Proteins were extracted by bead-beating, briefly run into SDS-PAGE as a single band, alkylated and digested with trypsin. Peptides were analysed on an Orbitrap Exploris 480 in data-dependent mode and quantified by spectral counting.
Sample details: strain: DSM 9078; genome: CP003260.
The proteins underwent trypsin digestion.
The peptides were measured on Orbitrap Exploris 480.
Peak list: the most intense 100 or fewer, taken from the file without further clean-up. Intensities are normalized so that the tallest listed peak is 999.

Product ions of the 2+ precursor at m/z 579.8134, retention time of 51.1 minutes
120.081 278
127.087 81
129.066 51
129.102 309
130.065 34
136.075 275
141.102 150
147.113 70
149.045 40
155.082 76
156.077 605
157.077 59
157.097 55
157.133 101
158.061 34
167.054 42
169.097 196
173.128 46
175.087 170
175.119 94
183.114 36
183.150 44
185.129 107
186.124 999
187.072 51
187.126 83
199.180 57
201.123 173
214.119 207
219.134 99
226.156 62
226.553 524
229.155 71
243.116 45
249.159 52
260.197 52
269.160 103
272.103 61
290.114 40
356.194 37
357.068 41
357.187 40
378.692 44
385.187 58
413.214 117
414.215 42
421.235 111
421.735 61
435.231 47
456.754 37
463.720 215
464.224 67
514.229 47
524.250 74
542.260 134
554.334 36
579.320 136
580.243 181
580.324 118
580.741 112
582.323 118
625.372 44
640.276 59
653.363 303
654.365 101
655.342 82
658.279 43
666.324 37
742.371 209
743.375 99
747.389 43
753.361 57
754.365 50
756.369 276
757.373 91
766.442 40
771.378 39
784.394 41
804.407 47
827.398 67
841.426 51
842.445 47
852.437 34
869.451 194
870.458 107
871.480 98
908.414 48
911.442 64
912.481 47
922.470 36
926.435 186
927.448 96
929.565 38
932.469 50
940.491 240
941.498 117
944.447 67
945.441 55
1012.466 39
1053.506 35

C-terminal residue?
Serine, symbol S.

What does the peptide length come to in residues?
11 residues in total.

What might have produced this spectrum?
VGMPKENIALS
Estimated confidence: 0.98
Other contenders: none

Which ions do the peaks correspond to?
{"129.102": "a2", "157.097": "b2", "201.123": "y2-H2O", "219.134": "y2", "378.692": "b7 2+", "385.187": "b4", "435.231": "b8 2+", "756.369": "b7", "757.373": "b7 iso1", "852.437": "b8-NH3", "869.451": "b8", "870.458": "b8 iso1", "871.480": "y8", "922.470": "b9-H2O", "940.491": "b9", "941.498": "b9 iso1"}